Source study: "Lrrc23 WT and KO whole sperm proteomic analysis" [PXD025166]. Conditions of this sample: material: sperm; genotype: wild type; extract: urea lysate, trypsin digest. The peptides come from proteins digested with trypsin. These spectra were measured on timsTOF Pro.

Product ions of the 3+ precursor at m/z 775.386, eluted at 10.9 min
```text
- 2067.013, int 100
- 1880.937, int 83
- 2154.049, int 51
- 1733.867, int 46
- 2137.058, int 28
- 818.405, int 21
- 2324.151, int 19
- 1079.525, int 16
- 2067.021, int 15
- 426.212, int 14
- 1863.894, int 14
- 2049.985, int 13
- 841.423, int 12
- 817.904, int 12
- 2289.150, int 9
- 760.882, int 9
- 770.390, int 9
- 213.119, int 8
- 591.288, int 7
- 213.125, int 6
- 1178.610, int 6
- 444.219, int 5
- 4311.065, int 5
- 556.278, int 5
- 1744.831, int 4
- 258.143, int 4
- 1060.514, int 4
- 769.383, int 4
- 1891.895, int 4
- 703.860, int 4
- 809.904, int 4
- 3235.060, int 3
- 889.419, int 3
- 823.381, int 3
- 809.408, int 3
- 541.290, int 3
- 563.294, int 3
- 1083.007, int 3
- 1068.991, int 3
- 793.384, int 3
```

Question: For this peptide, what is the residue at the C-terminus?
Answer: Arginine [R].

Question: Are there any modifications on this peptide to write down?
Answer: Yes, it has carbamidomethylation on the N-terminus.

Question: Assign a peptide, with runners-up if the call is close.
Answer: (+57.02)-ISWFVNNVEVHTAQTQTHR
Est. probability: 85%

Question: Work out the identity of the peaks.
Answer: 2067.013 [y17], 1880.937 [y16], 2154.049 [y18], 1733.867 [y15], 818.405 [y14^2+ isotope], 2324.151 [parent], 1079.525 [y9], 426.212 [b3-18], 1863.894 [y16-17], 2049.985 [y17-17], 841.423 [y7], 817.904 [y14^2+], 760.882 [y13^2+], 770.390 [y6], 591.288 [b4], 1178.610 [y10], 258.143 [b2], 769.383 [parent-18^3+], 703.860 [y12^2+], 563.294 [a4]

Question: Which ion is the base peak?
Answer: What appears at m/z 2067.013 is y17, namely the last 17 residues (WFVNNVEVHTAQTQTHR), charge 1+.